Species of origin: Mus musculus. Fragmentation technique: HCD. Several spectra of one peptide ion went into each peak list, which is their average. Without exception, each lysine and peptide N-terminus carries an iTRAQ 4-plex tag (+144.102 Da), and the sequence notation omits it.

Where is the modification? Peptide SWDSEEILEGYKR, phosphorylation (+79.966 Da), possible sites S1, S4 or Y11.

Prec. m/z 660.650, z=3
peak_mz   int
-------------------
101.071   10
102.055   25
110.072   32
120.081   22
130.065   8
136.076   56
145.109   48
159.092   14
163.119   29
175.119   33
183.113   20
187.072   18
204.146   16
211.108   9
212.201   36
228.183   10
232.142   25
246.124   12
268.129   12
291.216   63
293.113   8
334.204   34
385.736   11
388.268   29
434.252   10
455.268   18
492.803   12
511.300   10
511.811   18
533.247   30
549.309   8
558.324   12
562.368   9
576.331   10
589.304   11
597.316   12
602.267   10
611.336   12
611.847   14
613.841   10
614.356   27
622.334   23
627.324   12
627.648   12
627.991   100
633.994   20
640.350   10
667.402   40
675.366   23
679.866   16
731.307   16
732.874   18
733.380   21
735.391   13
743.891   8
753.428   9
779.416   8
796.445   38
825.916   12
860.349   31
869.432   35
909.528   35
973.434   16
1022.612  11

The fragment evidence, b1 at 232.142 and b3 at 533.247, agrees with S4 but not with S1. The fragment evidence, y4 at 667.402, y5 at 796.445 and y6 at 909.528, agrees with S4 but not with Y11. The modification is placed on S4, which gives SWDS[Phospho]EEILEGYKR.

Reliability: 0.99
Assigned peaks: 102.055 imm E, 136.076 imm Y, 145.109 whole tag, 159.092 imm W, 175.119 y1, 187.072 internal EG, 204.146 a1, 232.142 b1, 334.204 y4^2+, 455.268 y6^2+, 511.811 y7^2+, 533.247 b3, 576.331 y8^2+, 602.267 b4-98, 622.334 internal EGYK, 627.991 p-98^3+, 667.402 y4, 675.366 y10-98^2+, 731.307 b5-98, 732.874 y11-98^2+, 733.380 y11-98^2+ 13C, 779.416 y5-17, 796.445 y5, 825.916 y12-98^2+, 860.349 b6-98, 909.528 y6, 973.434 b7-98, 1022.612 y7